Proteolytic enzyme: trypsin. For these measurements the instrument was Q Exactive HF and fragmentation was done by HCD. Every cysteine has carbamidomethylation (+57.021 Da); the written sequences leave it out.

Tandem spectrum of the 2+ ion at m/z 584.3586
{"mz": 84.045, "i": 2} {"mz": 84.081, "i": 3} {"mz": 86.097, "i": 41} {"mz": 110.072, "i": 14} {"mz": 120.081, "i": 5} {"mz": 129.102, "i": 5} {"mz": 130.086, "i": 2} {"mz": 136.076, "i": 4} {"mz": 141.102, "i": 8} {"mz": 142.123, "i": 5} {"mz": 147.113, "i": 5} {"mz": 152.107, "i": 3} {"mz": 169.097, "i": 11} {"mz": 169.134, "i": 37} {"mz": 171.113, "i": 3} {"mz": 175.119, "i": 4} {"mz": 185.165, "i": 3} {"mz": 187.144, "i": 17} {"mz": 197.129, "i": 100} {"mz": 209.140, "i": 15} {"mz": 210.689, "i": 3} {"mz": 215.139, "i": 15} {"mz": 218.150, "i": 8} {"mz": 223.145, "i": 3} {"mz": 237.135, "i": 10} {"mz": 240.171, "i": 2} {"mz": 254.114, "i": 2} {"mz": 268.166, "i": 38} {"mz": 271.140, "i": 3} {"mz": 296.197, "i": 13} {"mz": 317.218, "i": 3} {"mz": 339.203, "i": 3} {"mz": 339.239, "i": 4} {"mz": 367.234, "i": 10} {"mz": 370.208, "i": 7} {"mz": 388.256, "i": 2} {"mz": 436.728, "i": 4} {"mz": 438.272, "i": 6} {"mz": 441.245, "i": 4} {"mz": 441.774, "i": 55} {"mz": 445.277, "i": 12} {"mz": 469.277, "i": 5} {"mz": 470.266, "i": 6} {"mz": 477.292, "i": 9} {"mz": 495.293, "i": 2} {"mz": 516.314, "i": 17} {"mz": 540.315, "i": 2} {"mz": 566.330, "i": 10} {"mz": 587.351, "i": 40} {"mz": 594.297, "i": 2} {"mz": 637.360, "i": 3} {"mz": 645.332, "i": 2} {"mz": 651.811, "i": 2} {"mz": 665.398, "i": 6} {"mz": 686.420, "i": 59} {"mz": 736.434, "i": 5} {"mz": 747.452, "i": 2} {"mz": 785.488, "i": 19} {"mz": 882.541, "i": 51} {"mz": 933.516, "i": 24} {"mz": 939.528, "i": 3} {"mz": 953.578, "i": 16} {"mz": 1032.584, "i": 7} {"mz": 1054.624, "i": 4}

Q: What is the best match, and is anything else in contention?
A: LTAPVVAAGAVAK
Posterior probability: 0.99
Lower-ranked matches: none in contention

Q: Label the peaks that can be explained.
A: 147.113 is y1+, 218.150 is y2+, 317.218 is y3+, 388.256 is y4+, 445.277 is y5+, 516.314 is y6+, 587.351 is y7+, 686.420 is y8+, 785.488 is y9+, 882.541 is y10+, 441.774 is y10++, 953.578 is y11+, 477.292 is y11++, 1054.624 is y12+, 215.139 is b2+, 129.102 is y1-H2O+, 130.086 is y1-NH3+, 197.129 is b2-H2O+, 268.166 is b3-H2O+, 187.144 is a2+, 141.102 is AP-CO internal, 169.097 is AP internal, 171.113 is VA internal, 271.140 is AAGA internal, 296.197 is PVV internal, 367.234 is APVV internal, 438.272 is PVVAA internal, 495.293 is PVVAAG internal, 84.081 is Imm-K-NH3, 86.097 is Imm-L/I

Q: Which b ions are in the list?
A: b2.

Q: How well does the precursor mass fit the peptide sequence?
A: The theoretical m/z is 584.3584, which gives an error of +0.3 ppm.

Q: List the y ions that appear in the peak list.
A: y1, y2, y3, y4, y5, y6, y7, y8, y9, y10, y11 and y12.

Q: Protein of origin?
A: Chorismate synthase (aroC, Q0KC14), residues 130 to 142.